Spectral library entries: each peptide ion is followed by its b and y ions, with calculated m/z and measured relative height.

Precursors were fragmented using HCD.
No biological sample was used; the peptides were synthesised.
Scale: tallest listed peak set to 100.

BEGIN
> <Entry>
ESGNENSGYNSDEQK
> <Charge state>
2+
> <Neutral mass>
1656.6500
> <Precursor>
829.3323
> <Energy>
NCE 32
No.	Peak m/z	Intensity [%]	assignment
1	147.113	29	y1
2	217.082	11	b2
3	275.171	36	y2
4	388.146	18	b4
5	404.214	28	y3
6	517.189	14	b5
7	519.241	37	y4
8	606.273	71	y5
9	720.316	100	y6
10	883.379	41	y7
11	940.401	97	y8
12	1027.433	82	y9
13	1141.476	74	y10
14	1270.518	22	y11
END

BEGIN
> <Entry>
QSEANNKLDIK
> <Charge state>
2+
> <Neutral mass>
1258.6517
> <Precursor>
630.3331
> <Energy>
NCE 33
No.	Peak m/z	Intensity [%]	assignment
1	147.113	61	y1
2	216.098	13	b2
3	260.197	100	y2
4	345.140	6	b3
5	375.224	18	y3
6	416.178	1	b4
7	422.748	2	y7 2+
8	458.267	7	y8 2+
9	488.308	13	y4
10	500.738	1	b9 2+
11	522.788	4	y9 2+
12	530.221	2	b5
13	557.280	4	b10 2+
14	566.304	8	y10 2+
15	616.403	8	y5
16	644.263	2	b6
17	730.446	10	y6
18	772.358	1	b7
19	844.489	14	y7
20	885.442	2	b8
21	915.526	16	y8
22	1000.469	12	b9
23	1044.568	14	y9
24	1113.553	3	b10
25	1131.600	8	y10
END

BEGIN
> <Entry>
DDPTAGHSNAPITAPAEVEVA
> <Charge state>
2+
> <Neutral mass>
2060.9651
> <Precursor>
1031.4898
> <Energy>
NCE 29
No.	Peak m/z	Intensity [%]	assignment
1	189.123	13	y2
2	318.166	7	y3
3	417.234	6	y4
4	532.226	4	b11 2+
5	546.277	4	y5
6	639.291	15	b13 2+
7	674.810	21	b14 2+
8	694.279	17	b7
9	714.367	67	y7
10	723.336	14	b15 2+
11	758.855	13	b16 2+
12	781.311	7	b8
13	785.404	11	y8
14	823.376	27	b17 2+
15	872.910	17	b18 2+
16	895.354	17	b9
17	966.391	91	b10
18	1063.444	5	b11
19	1096.589	10	y11
20	1176.528	46	b12
21	1277.576	21	b13
22	1348.613	100	b14
END

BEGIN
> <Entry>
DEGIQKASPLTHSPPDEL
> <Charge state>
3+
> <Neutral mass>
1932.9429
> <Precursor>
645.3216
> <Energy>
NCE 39
No.	Peak m/z	Intensity [%]	assignment
1	132.102	100	y1
2	245.077	75	b2
3	302.098	77	b3
4	415.182	14	b4
5	570.277	25	y5
6	742.373	10	b7
7	829.405	10	b8
8	1140.589	6	b11
END

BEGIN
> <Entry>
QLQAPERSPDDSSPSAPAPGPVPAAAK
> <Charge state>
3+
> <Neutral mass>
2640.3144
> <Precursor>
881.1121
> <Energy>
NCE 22
No.	Peak m/z	Intensity [%]	assignment
1	147.113	2	y1
2	218.150	2	y2
3	242.150	13	b2
4	289.187	3	y3
5	327.203	1	y7 2+
6	360.224	1	y4
7	370.208	11	b3
8	404.240	44	y9 2+
9	439.758	2	y10 2+
10	441.246	14	b4
11	457.277	23	y5
12	488.285	60	y11 2+
13	523.803	14	y12 2+
14	561.781	1	b10 2+
15	567.319	1	y13 2+
16	615.846	79	y14 2+
17	619.294	2	b11 2+
18	653.398	5	y7
19	659.362	7	y15 2+
20	662.810	3	b12 2+
21	667.341	1	b6
22	702.878	1	y16 2+
23	706.326	20	b13 2+
24	710.420	4	y8
25	754.852	3	b14 2+
26	798.368	13	b15 2+
27	807.472	66	y9
28	823.442	1	b7
29	833.887	52	b16 2+
30	866.431	2	y19 2+
31	878.509	6	y10
32	882.413	7	b17 2+
33	917.932	20	b18 2+
34	966.458	1	b19 2+
35	975.562	100	y11
36	987.998	1	y21 2+
37	994.969	1	b20 2+
38	1046.599	5	y12
39	1093.030	4	b22 2+
40	1101.045	11	y23 2+
41	1122.554	1	b10
42	1133.631	4	y13
43	1136.564	7	y24 2+
44	1200.593	7	y25 2+
45	1212.593	1	b25 2+
46	1230.684	11	y14
47	1237.581	2	b11
48	1248.112	1	b26 2+
49	1317.716	1	y15
50	1324.613	3	b12
51	1404.748	1	y16
52	1411.645	20	b13
53	1595.730	1	b15
54	1666.767	9	b16
55	1834.857	1	b18
END

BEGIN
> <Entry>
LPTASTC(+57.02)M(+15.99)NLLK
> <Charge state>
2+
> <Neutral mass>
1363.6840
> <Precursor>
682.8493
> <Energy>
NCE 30
No.	Peak m/z	Intensity [%]	assignment
1	147.113	30	y1
2	211.144	17	b2
3	260.197	11	y2
4	312.192	9	b3
5	383.229	8	b4
6	626.307	100	y11 2+
7	634.359	4	y5
8	794.390	8	y6
9	895.438	15	y7
10	982.470	27	y8
11	1053.507	39	y9
12	1105.502	9	b10
13	1154.554	40	y10
END

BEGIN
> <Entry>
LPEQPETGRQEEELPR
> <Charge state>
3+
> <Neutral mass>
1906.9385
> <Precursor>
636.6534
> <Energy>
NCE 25
No.	Peak m/z	Intensity [%]	assignment
1	175.119	1	y1
2	211.144	11	b2
3	272.172	2	y2
4	322.174	2	y5 2+
5	340.187	8	b3
6	385.256	4	y3
7	450.725	1	y7 2+
8	468.245	15	b4
9	504.759	1	b9 2+
10	514.298	3	y4
11	528.775	1	y8 2+
12	557.286	3	y9 2+
13	568.788	1	b10 2+
14	607.810	10	y10 2+
15	633.310	1	b11 2+
16	643.341	2	y5
17	672.331	3	y11 2+
18	694.341	1	b6
19	697.831	1	b12 2+
20	720.857	100	y12 2+
21	762.352	2	b13 2+
22	772.384	1	y6
23	784.887	24	y13 2+
24	818.894	1	b14 2+
25	849.408	34	y14 2+
26	897.935	18	y15 2+
27	900.442	1	y7
END

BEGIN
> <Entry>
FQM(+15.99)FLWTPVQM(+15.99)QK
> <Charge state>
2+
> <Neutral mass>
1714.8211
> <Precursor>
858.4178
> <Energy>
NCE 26
No.	Peak m/z	Intensity [%]	assignment
1	147.113	2	y1
2	276.134	43	b2
3	422.207	12	y3
4	423.170	28	b3
5	550.265	13	y4
6	570.238	21	b4
7	683.322	26	b5
8	720.854	3	y11 2+
9	746.387	100	y6
10	784.884	2	y12 2+
11	847.434	87	y7
12	869.401	14	b6
13	970.449	16	b7
14	1033.514	87	y8
15	1146.598	24	y9
16	1293.666	21	y10
17	1294.629	10	b10
18	1440.701	10	y11
END

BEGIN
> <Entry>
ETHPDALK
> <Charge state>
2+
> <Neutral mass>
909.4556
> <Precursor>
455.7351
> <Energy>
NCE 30
No.	Peak m/z	Intensity [%]	assignment
1	147.113	42	y1
2	231.098	4	b2
3	260.197	4	y2
4	331.234	15	y3
5	340.690	40	y6 2+
6	368.156	17	b3
7	391.214	15	y7 2+
8	446.261	7	y4
9	543.314	100	y5
10	580.236	3	b5
11	651.273	13	b6
12	680.373	14	y6
13	764.357	12	b7
END

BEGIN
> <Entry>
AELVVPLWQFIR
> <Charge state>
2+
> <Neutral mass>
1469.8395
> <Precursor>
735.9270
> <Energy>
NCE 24
No.	Peak m/z	Intensity [%]	assignment
1	175.119	1	y1
2	201.087	6	b2
3	288.203	1	y2
4	314.171	19	b3
5	413.239	37	b4
6	435.271	1	y3
7	480.277	8	y7 2+
8	512.308	18	b5
9	529.811	5	y8 2+
10	563.330	2	y4
11	579.345	1	y9 2+
12	609.361	1	b6
13	635.887	1	y10 2+
14	722.445	1	b7
15	749.409	2	y5
16	862.493	1	y6
17	908.524	1	b8
18	959.546	100	y7
19	1058.615	23	y8
20	1157.683	7	y9
21	1183.651	1	b10
22	1270.767	2	y10
END